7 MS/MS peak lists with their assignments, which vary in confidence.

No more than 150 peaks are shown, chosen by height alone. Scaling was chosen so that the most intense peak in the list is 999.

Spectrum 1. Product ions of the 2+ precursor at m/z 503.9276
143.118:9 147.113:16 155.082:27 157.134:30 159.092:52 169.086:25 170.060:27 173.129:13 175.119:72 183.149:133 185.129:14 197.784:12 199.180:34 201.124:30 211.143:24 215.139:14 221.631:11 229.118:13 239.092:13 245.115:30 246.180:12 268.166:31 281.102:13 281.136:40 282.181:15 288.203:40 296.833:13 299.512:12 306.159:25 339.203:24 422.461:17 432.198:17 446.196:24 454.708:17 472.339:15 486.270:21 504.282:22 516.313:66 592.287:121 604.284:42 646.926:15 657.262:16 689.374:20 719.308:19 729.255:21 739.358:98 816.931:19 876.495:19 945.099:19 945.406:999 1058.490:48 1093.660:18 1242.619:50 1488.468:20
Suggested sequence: not identified
Observed mass: 1005.841 Da

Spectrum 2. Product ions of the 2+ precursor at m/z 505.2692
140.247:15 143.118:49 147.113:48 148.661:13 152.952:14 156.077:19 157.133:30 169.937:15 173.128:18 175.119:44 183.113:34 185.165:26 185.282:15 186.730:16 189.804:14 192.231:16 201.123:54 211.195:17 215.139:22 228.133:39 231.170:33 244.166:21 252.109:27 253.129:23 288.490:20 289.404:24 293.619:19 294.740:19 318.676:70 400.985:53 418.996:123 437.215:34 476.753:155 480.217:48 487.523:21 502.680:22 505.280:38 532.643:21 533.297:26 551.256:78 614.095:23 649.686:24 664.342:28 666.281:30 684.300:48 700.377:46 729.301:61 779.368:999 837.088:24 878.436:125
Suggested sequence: none found
Observed mass: 1008.524 Da

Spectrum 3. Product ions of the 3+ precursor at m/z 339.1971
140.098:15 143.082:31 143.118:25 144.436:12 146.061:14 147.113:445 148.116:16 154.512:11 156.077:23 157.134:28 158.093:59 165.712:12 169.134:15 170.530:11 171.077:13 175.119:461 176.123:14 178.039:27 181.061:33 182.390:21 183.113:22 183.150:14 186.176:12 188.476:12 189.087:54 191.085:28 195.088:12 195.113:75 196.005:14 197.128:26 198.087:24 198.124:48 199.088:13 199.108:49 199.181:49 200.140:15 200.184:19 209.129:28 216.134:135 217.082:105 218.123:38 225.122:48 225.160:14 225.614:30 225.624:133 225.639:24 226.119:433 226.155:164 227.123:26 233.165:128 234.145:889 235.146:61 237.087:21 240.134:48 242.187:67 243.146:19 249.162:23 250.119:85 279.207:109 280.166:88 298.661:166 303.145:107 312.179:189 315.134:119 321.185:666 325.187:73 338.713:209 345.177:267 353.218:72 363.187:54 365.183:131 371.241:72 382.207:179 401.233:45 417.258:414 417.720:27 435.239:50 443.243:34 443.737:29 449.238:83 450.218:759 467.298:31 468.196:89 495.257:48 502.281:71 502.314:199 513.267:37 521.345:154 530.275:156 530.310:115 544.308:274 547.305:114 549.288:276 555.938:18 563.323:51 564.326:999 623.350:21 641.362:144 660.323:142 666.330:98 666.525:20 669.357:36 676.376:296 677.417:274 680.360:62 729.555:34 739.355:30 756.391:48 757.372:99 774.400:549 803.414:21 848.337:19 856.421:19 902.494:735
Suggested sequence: LKPQVSESK [near certain]
Observed mass: 1014.569 Da
Fragment matches:
147.113	y1
148.116	y1 M+1
216.134	y2-H2O
225.160	b2-NH3
225.614	y4 2+
225.639	b4-NH3 2+
234.145	y2
235.146	y2 M+1
242.187	b2
325.187	int PQV
345.177	y3-H2O
363.187	y3
435.239	b8 2+
450.218	y4
467.298	b4
549.288	y5
660.323	y6-NH3
756.391	y7-H2O
757.372	y7-NH3
774.400	y7
902.494	y8

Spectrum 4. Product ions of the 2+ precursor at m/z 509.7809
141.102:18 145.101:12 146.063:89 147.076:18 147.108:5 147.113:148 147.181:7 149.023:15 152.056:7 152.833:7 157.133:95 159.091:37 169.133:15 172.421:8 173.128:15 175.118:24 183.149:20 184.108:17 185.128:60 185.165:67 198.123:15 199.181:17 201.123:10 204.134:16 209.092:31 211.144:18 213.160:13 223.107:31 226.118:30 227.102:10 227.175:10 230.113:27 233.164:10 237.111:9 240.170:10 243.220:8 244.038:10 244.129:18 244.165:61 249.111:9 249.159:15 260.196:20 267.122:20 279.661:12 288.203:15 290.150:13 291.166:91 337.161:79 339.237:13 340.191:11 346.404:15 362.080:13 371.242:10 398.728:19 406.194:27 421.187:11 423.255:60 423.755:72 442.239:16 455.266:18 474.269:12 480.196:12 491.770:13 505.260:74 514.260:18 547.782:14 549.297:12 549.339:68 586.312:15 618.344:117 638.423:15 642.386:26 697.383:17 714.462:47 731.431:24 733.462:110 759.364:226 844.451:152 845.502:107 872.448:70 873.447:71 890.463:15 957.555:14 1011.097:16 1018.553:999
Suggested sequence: none found
Observed mass: 1017.547 Da

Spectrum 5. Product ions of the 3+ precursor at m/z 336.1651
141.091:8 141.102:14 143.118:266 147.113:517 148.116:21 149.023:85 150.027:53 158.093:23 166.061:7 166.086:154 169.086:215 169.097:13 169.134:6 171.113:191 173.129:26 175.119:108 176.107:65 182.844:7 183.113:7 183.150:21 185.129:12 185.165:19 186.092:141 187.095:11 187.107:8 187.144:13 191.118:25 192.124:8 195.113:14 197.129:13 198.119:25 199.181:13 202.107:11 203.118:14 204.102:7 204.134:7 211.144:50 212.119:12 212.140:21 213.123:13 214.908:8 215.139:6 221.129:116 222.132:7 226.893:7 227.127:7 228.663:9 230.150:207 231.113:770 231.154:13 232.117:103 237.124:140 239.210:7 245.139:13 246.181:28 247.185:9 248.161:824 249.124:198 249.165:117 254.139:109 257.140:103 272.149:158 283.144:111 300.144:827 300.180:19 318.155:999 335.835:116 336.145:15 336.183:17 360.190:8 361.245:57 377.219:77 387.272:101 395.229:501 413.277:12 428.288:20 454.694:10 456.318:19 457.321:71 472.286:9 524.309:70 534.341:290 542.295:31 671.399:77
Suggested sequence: none found
Observed mass: 1005.473 Da

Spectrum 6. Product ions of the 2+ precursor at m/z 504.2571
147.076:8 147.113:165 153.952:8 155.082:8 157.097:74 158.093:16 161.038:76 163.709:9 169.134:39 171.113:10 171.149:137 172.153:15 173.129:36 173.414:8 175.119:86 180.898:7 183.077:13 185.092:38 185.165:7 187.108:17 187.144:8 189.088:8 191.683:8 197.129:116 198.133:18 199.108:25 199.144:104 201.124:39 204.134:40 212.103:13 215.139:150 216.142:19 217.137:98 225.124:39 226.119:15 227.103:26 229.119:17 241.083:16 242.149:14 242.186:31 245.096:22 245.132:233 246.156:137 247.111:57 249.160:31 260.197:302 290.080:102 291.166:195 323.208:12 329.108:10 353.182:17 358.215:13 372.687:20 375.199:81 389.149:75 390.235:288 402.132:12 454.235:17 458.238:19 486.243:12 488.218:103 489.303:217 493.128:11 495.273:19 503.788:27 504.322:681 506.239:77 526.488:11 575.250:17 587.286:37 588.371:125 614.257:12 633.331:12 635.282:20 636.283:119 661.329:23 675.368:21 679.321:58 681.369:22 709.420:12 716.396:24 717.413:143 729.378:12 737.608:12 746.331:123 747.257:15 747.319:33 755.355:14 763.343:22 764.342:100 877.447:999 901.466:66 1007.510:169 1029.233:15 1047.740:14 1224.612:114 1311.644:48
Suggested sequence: unassigned
Observed mass: 1006.500 Da

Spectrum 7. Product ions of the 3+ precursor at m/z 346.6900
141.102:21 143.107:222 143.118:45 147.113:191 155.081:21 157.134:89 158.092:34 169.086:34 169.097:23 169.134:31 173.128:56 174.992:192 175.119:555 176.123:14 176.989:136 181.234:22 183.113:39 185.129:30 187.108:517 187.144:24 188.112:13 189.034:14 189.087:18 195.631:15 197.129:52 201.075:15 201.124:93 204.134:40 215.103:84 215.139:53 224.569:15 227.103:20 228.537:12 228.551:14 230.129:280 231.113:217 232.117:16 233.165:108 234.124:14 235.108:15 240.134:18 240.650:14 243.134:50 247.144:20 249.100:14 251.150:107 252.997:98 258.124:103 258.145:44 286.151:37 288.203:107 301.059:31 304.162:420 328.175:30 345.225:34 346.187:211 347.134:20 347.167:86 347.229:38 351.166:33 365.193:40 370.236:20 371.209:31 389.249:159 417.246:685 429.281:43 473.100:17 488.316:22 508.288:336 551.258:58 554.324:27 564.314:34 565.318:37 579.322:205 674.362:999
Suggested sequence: not identified
Observed mass: 1037.048 Da

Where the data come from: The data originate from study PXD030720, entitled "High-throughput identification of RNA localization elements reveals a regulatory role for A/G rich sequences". The biological material was derived from Mus musculus. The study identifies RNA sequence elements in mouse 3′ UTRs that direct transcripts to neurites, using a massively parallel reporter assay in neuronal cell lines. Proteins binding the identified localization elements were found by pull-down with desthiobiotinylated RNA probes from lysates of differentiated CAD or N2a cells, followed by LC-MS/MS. Digestion protease: trypsin. MS instrument: Q Exactive HF. Peaks come from MaxQuant's processed lists, in which most multiply charged fragments are given as 1+.